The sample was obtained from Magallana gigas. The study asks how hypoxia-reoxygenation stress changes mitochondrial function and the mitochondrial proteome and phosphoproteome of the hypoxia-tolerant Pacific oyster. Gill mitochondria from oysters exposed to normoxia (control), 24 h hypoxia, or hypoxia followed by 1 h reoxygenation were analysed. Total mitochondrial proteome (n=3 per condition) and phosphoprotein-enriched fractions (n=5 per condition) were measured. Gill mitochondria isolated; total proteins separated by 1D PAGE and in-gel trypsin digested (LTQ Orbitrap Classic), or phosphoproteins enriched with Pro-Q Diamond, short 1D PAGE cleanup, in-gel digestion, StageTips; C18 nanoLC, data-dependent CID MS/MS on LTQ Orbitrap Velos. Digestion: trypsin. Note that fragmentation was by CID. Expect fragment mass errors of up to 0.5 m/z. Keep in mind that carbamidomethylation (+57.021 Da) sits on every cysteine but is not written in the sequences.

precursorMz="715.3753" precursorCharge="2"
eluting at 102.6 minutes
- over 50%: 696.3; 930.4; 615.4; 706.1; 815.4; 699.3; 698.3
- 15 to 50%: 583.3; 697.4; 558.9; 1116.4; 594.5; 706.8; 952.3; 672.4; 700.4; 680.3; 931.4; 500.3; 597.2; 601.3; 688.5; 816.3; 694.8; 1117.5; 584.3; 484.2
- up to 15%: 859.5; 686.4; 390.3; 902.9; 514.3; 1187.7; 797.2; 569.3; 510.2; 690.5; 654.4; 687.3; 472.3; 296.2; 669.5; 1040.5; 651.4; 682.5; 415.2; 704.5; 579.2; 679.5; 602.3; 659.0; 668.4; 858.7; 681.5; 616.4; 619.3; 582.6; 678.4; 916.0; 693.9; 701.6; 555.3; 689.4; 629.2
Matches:
1. LSIWDVPTQTNR - very strong, 99%
Modified residues: none | Formula: C63H100N18O20 | Calculated monoisotopic mass: 1428.7361 Da | Precursor mass error: -0.1 ppm | Intensity explained: 55% | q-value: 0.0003 | Residues whose order the peaks leave open: S2-I3, V6-P7, T8-Q9, T10-R12
What each peak is:
  696.3 b6-H2O+
  930.4 y8+
  615.4 b5+ or y10++
  706.1 parent-H2O++
  815.4 y7+
  699.3 y6-NH3+
  697.4 b6-H2O+ 13C
  558.9 y9++
  1116.4 y9+
  700.4 y6-NH3+ 13C
  931.4 y8+ 13C
  500.3 b4+
  597.2 b5-H2O+
  601.3 y5-H2O+
  816.3 y7+ 13C
  1117.5 y9+ 13C
  686.4 a6+
  390.3 y3+
  472.3 a4+
  296.2 b3-H2O+
  1040.5 b9+
  659.0 y11++
  619.3 y5+